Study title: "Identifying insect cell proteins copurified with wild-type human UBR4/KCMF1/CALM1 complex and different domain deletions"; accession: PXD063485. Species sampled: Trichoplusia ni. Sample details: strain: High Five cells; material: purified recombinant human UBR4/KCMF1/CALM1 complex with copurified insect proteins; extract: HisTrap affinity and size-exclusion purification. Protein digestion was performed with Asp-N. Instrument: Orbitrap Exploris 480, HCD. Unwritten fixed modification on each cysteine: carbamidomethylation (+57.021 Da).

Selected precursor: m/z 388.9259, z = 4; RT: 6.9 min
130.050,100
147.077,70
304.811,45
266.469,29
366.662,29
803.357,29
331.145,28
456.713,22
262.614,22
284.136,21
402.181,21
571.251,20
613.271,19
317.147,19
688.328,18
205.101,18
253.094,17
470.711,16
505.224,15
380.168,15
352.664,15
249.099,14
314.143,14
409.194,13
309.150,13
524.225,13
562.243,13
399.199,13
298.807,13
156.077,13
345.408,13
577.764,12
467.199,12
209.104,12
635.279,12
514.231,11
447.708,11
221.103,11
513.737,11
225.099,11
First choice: DHRDHAAHSNQHQ
Match probability: 0.99
Alternative assignments: none found
Calculated mass: 1551.6675 Da
Precursor mass error: +4.5 ppm
Share of listed intensity explained: 67%
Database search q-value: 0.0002
Species: Trichoplusia ni
Observed mass: 1551.674 Da
Marked peaks: {"y1": 147.077, "y2": 284.136, "y5": 613.271, "b2": 253.094, "b3": 409.194, "b3++": 205.101, "b4": 524.225, "b4++": 262.614, "b5++": 331.145, "b6++": 366.662, "b7": 803.357, "b7++": 402.181, "b8++": 470.711, "b8+++": 314.143, "b9++": 514.231, "b10++": 571.251, "b11++": 635.279, "y1-NH3": 130.050, "b9-H2O++": 505.224, "b10-H2O++": 562.243, "a2": 225.099, "int HA": 209.104, "int NQH": 380.168, "int HSNQ": 467.199}